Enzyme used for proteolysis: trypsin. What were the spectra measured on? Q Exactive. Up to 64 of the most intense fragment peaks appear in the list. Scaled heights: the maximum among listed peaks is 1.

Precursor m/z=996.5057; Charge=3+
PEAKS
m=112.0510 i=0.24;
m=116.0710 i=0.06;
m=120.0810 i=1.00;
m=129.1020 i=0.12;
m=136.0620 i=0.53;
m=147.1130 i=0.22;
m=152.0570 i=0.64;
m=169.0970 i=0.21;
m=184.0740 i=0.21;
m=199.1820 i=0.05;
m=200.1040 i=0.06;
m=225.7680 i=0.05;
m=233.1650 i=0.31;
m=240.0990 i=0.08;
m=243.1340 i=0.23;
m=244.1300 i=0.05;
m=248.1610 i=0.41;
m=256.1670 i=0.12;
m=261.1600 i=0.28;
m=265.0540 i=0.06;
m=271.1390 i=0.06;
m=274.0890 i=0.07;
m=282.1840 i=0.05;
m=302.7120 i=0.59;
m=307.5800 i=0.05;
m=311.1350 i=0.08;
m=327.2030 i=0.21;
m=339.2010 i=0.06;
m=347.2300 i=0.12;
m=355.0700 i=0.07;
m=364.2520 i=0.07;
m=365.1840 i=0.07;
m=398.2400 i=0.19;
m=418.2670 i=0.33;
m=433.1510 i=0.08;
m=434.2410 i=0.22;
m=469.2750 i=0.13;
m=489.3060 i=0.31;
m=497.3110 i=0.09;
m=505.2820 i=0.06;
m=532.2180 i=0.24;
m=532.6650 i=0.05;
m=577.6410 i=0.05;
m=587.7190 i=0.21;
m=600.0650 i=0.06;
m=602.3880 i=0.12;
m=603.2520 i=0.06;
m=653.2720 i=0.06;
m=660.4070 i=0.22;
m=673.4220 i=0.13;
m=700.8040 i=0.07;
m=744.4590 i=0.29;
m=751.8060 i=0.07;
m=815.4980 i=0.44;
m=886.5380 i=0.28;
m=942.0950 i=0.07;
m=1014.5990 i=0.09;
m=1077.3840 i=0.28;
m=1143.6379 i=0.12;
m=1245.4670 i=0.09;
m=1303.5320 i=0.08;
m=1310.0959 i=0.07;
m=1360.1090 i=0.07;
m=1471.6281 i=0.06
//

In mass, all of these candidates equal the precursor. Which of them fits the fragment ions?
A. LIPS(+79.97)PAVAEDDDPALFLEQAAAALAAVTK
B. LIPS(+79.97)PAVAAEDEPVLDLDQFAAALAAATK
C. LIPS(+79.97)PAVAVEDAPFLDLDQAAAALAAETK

Answer: A (LIPS(+79.97)PAVAEDDDPALFLEQAAAALAAVTK). Ion matches (b and y): 14 for A, 2 for B and 2 for C.

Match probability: 99%
Labelled peaks: 147.1130: y1 | 248.1610: y2 | 347.2300: y3 | 418.2670: y4 | 489.3060: y5 | 602.3880: y6 | 673.4220: y7 | 744.4590: y8 | 815.4980: y9 | 886.5380: y10 | 1014.5990: y11 | 1143.6379: y12 | 1303.5320: b12 | 1471.6281: b14 | 129.1020: y1-H2O | 116.0710: y2-NH3^2+ | 660.4070: b7-H3PO4 | 199.1820: a2 | 256.1670: internal AAL | 271.1390: internal QAA | 282.1840: internal PAL | 327.2030: internal AAAL | 339.2010: internal PAVA | 433.1510: internal PS(+79.97)PA | 532.2180: internal PS(+79.97)PAV | 603.2520: internal PS(+79.97)PAVA | 120.0810: F immonium